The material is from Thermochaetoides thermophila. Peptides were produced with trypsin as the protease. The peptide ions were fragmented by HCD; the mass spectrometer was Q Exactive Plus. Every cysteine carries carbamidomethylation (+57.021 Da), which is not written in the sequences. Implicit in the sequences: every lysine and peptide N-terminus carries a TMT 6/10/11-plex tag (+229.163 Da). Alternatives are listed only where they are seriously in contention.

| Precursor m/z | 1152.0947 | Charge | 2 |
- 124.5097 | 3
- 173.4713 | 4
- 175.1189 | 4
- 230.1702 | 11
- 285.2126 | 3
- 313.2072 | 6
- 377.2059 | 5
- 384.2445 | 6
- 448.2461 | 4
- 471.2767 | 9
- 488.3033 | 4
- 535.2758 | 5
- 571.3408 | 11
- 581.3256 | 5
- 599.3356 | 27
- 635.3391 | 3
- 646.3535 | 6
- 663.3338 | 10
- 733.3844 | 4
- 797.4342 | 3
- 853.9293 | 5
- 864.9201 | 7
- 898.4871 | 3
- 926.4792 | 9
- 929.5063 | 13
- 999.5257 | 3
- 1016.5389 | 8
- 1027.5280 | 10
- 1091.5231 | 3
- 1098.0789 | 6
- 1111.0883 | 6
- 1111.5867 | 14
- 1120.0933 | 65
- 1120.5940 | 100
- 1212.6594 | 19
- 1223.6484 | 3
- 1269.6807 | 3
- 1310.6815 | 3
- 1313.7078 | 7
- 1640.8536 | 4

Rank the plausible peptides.
M(+15.99)ASQPTETPVSPVSPTATTR
Reliability: 99%

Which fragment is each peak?
175.1189 -> y1; 646.3535 -> y6; 733.3844 -> y7; 929.5063 -> y9; 1016.5389 -> y10; 1212.6594 -> y12; 1313.7078 -> y13; 1640.8536 -> y16; 377.2059 -> b1; 448.2461 -> b2; 535.2758 -> b3; 663.3338 -> b4; 1091.5231 -> b8; 384.2445 -> b2-CH4SO; 471.2767 -> b3-CH4SO; 599.3356 -> b4-CH4SO; 797.4342 -> b6-CH4SO; 926.4792 -> b7-CH4SO; 1027.5280 -> b8-CH4SO; 1223.6484 -> b10-CH4SO; 1310.6815 -> b11-CH4SO; 635.3391 -> a4; 1120.0933 -> precursor-CH4SO²⁺; 230.1702 -> intact tag; 1120.5940 -> precursor-CH4SO²⁺ isotope